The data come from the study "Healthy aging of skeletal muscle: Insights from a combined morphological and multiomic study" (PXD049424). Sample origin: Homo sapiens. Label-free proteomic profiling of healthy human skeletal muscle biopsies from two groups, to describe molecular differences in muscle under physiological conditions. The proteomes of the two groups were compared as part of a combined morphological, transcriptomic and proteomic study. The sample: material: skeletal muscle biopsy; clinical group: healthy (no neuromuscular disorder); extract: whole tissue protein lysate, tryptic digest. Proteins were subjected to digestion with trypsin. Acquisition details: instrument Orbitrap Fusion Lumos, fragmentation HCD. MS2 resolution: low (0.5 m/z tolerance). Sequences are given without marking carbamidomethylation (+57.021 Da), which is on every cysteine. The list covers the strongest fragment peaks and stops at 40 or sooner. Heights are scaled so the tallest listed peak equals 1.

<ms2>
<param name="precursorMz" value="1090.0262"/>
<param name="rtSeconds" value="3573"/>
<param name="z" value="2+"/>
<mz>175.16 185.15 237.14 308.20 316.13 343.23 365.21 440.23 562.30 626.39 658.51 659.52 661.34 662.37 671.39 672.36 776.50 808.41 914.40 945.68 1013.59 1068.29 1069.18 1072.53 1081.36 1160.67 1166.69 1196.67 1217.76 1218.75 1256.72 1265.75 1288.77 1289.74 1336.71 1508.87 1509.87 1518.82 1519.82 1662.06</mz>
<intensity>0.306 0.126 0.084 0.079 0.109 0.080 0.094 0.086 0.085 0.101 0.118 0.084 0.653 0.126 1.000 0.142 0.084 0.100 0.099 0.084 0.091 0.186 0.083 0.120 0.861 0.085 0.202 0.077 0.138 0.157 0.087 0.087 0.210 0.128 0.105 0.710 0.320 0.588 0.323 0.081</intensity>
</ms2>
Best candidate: [+27.9949]-RGTGGVDTAAVGSVFDVSNADR [fairly confident, 85%]; alternatively another sequence or form [doubtful, 15%]
Modified residues: formylation on the N-terminus; Calculated mass: 2178.0301 Da; Error: +3.5 ppm; Matched intensity: 75%; Backbone bonds with an ion: 12 of 21; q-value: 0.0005; Organism: Homo sapiens; Observed mass: 2178.038 Da
Peak identities:
  175.16 y1
  185.15 b1
  343.23 b3
  440.23 b5-NH3
  562.30 y5
  661.34 y6
  662.37 y6 M+1
  671.39 b7
  672.36 b7 M+1
  776.50 y7
  914.40 b10
  945.68 b20^2
  1013.59 b11
  1081.36 precursor-H2O^2
  1166.69 y11
  1256.72 b14
  1265.75 y12
  1336.71 y13
  1508.87 y15
  1509.87 y15 M+1
  1518.82 b16
  1519.82 b16 M+1